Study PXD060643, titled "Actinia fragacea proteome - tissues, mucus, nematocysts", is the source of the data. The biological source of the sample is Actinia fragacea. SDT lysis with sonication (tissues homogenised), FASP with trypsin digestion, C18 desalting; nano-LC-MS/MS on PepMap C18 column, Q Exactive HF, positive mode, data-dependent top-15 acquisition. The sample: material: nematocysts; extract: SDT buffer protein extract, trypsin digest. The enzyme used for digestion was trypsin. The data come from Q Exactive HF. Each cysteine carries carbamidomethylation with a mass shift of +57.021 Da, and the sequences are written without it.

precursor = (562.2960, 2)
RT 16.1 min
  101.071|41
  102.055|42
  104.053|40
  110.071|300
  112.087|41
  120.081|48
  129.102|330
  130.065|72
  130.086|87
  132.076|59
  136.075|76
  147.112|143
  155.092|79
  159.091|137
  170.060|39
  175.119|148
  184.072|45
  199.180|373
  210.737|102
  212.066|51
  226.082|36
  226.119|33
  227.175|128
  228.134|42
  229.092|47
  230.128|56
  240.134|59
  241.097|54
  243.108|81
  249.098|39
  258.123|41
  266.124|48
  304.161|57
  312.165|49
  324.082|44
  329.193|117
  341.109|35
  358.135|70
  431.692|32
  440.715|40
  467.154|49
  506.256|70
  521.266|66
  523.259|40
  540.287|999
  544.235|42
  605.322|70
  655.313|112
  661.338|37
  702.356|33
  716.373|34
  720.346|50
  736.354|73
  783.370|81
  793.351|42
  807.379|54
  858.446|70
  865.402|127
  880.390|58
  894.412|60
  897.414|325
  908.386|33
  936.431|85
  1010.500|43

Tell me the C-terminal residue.
Arginine (R).

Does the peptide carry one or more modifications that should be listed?
None.

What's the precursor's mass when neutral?
In daltons, 1122.577, from (m/z − 1.00728) × 2.

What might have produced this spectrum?
IINQDPNPGR
Confidence in the match: 0.99

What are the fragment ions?
175.119 → y1
329.193 → y3
540.287 → y5
655.313 → y6
783.370 → y7
897.414 → y8
1010.500 → y9
227.175 → b2
312.165 → y3-NH3
523.259 → y5-NH3
880.390 → y8-NH3
199.180 → a2
228.134 → internal IN
243.108 → internal NQ
358.135 → internal NQD
101.071 → immonium Q
112.087 → immonium R-NH3

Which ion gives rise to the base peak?
For m/z 540.287, the assignment is y5: the last 5 residues (PNPGR), charge 1+.

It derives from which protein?
Uncharacterized protein LOC116299719 (LOC116299719, A0A6P8IDH9, Actinia tenebrosa), residues 158 to 167.

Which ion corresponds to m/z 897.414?
m/z 897.414 corresponds to y8, i.e. the last 8 residues (NQDPNPGR), charge 1+.